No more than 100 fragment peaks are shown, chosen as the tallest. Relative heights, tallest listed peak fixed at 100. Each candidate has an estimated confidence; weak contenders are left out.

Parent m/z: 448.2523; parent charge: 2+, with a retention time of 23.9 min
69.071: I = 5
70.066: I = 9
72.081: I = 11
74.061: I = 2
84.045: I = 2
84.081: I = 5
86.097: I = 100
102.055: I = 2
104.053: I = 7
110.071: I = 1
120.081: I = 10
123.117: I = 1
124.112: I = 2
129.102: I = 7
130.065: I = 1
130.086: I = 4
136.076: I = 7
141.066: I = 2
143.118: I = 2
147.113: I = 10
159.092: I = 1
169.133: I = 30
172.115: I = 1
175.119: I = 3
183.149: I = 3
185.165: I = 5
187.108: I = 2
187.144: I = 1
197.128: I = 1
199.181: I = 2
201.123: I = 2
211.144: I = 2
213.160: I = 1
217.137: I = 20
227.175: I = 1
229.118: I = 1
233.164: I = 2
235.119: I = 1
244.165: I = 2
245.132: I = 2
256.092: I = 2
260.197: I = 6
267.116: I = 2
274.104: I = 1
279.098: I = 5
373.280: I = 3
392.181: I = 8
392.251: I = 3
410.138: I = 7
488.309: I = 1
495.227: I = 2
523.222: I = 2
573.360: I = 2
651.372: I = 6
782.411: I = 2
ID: IMYDLLK (low) / IMYDLIK (low)
These differ only by I and L, which have the same mass.
Observed mass: 894.490 Da
Peak annotations for the first candidate: 84.08 -> imm. K-NH3 | 86.10 -> imm. L/I | 104.05 -> imm. M | 129.10 -> y1-H2O | 130.09 -> y1-NH3 | 136.08 -> imm. Y | 147.11 -> y1 | 199.18 -> LL-CO internal | 201.12 -> DL-CO internal | 217.14 -> a2 | 227.18 -> LL internal | 229.12 -> DL internal | 245.13 -> b2 | 260.20 -> y2 | 279.10 -> YD internal | 373.28 -> y3 | 392.18 -> YDL internal | 410.14 -> MYD internal | 488.31 -> y4 | 495.23 -> a4 | 523.22 -> b4 | 651.37 -> y5 | 782.41 -> y6

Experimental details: The digest was prepared with trypsin. The instrument in this experiment was Q Exactive; ions were fragmented by HCD.